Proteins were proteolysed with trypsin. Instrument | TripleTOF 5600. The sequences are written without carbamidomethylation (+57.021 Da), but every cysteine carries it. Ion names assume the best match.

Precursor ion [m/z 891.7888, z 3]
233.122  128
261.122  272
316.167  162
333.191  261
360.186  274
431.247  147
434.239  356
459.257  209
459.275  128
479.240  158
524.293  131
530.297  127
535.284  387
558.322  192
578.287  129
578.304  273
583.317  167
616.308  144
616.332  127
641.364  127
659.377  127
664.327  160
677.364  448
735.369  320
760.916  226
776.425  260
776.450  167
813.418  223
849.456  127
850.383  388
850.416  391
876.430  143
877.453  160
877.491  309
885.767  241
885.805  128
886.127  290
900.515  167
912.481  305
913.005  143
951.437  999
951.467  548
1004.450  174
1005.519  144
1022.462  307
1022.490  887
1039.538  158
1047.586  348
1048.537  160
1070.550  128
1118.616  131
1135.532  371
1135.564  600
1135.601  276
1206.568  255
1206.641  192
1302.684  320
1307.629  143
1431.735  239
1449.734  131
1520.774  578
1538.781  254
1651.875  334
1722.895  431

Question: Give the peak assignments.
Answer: 333.191 -> y2 +WK, 434.239 -> y3 +T, 535.284 -> y4 +T, 664.327 -> y5 +E, 735.369 -> y6 +A, 850.383 -> y7 +D, 951.437 -> y8 +T, 1022.490 -> y9 +A, 1135.564 -> y10 +L, 1307.629 -> y12 +TA, 1048.537 -> y20++, 316.167 -> b3 +AFP, 578.304 -> b5 +YV, 677.364 -> b6 +V, 776.425 -> b7 +V, 877.491 -> b8 +T, 1047.586 -> b10 +GI, 1118.616 -> b11 +A, 1538.781 -> b15, 1651.875 -> b16 +L, 1722.895 -> b17 +A, 1004.450 -> y9-H2O, 1039.538 -> y20-H2O++, 1449.734 -> b14-H2O, 1520.774 -> b15-H2O, 885.767 -> parent-H2O+++, 886.127 -> parent-NH3+++, 261.122 -> int. PY, 459.257 -> int. PYVV, 659.377 -> int. PYVVVT

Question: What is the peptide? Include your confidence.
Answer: {"AFPYVVVTGIAM[+15.9949]TTALATDAETTWK": "confident"}

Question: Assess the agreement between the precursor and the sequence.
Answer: The calculated m/z is 891.7875, so the error is +1.4 ppm.

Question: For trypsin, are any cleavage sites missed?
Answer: None present.